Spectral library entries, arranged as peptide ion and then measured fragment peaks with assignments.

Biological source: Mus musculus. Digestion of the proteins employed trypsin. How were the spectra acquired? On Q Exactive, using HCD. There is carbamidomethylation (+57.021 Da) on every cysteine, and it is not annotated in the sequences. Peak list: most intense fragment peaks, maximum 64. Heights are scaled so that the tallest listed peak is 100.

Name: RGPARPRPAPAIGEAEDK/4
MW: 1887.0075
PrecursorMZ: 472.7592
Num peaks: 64
130.086 56 y1-NH3
136.075 19
147.112 72 y1
159.076 15
169.096 22 int(PA)
173.128 29
175.118 25
201.087 15 int(EA)
201.123 23
214.118 19
226.118 22 int(GPA)
244.127 13 y2-H2O
244.166 14
262.139 65 y2
269.664 19 b5 2+
301.128 33
303.177 12
341.639 11
352.874 19 b10 3+
353.213 14
367.223 20
367.558 31
376.557 25 b11 3+
390.704 11
404.919 20
405.250 29
407.661 22
414.585 28
417.244 12
433.589 21
433.930 13
462.218 11 y4
462.701 36
463.200 75
464.198 21
466.939 51
468.258 19 precursor-H2O 4+
468.502 13 precursor-NH3 4+
476.269 100 b14 3+
498.586 14
499.950 50 b15 3+
500.285 53 b15 3+ isotope
520.318 11
533.253 18
533.636 13
541.822 28
542.320 29
542.964 53 b16 3+
543.298 62 b16 3+ isotope
550.331 21
555.820 54 b11-NH3 2+
564.330 42 b11 2+
581.305 73 b17 3+
587.643 13
632.328 16
640.869 25 b13-NH3 2+
648.283 38 y6
649.385 29 b13 2+
705.388 18 b14-NH3 2+
713.909 31 b14 2+
714.408 40 b14 2+ isotope
732.387 22
740.905 15 b15-NH3 2+
746.357 18
Confidence: confident, 99%

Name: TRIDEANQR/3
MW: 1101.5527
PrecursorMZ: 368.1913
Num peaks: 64
84.045 49 immonium E-H2O
84.081 56
86.097 74 immonium L/I
87.056 26 immonium N
88.040 8 immonium D
91.783 7
98.061 8
101.071 18 immonium Q
102.055 54 immonium E
104.053 25
110.071 10
112.087 10 immonium R-NH3
116.071 8
129.066 22
129.102 28
130.050 7
130.086 13
136.062 9
143.118 35
146.063 32
147.113 25
155.081 10
158.092 8 y1-NH3
171.113 11
174.058 12
175.119 40 y1
223.119 8
229.118 12 int(ID)
234.145 8
241.129 48 b2-NH3
243.637 13 b4 2+
245.075 15 int(DE)
248.160 16
258.156 34 b2
269.124 8
286.149 19 y2-NH3
303.177 46 y2
311.668 10
320.674 11
358.158 8 y6-NH3 2+
358.652 18
362.516 8 precursor-NH3 3+
362.848 9 precursor-NH3 3+ isotope
371.241 8 b3
383.169 9
385.218 8 int(RID)
400.193 33 y3-NH3
417.220 100 y3
428.189 10
431.701 9
432.257 7
468.256 10 b4-H2O
471.230 11 y4-NH3
486.266 78 b4
488.259 37 y4
543.282 7
561.299 26
585.287 9
587.310 16
599.285 10 y5-H2O
605.311 11
615.310 70 b5
662.332 30
686.347 10 b6
Confidence: confident, 99%